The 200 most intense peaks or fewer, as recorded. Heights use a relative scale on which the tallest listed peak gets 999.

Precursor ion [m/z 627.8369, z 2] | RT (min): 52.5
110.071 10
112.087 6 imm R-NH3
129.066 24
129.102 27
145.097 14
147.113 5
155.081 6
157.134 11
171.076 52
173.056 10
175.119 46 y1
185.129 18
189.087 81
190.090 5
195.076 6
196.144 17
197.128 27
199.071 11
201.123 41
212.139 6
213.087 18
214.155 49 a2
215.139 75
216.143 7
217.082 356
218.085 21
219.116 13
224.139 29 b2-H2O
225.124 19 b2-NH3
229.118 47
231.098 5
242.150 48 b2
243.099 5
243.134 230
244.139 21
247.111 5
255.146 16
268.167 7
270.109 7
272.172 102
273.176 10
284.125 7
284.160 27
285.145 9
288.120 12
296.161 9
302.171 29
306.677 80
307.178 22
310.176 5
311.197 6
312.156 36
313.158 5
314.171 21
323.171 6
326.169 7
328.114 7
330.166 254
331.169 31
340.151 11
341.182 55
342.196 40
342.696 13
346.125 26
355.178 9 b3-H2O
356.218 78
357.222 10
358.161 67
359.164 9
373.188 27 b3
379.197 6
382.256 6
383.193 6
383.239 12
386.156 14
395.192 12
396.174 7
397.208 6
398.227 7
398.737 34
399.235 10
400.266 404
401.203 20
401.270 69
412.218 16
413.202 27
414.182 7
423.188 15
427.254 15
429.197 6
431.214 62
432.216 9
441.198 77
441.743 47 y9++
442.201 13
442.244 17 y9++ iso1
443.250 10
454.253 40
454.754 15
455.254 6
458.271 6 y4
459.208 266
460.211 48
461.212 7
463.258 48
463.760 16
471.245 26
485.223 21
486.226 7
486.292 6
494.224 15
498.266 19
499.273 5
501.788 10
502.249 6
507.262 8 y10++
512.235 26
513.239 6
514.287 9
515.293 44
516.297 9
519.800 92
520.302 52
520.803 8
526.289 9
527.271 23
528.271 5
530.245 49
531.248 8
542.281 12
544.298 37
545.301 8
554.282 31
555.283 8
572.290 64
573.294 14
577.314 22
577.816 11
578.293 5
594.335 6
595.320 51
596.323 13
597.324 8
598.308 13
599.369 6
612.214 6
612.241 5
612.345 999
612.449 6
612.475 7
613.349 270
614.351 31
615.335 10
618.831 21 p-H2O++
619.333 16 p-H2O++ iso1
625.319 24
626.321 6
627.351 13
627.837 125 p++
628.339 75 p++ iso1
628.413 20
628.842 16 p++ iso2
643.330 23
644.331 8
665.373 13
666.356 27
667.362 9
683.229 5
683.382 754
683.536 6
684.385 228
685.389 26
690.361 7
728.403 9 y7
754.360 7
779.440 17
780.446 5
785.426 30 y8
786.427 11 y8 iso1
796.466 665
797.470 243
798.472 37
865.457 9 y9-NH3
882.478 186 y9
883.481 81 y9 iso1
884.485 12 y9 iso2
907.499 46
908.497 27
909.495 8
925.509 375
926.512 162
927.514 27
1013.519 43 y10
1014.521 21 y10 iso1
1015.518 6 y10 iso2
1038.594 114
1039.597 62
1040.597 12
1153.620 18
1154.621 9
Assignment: QLMPGGVNSPVR
Posterior probability: 0.85
Could also be: something unlisted (prob. 0.15)
Modified residues: none; Molecular formula: C53H91N17O16S; Theoretical neutral mass: 1253.6550 Da; Explained intensity: 10%; Cleavages seen: 6 of 11; Species: Dehalobacter restrictus; Neutral mass: 1253.659 Da; Order taken from the database: Q1-L2, G6-N8, S9-V11

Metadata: Sample species: Dehalobacter restrictus. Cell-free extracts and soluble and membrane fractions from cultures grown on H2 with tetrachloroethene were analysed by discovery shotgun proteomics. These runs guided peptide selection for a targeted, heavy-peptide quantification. Proteolysis: trypsin. Fragmentation by HCD; spectra measured on Orbitrap Exploris 480.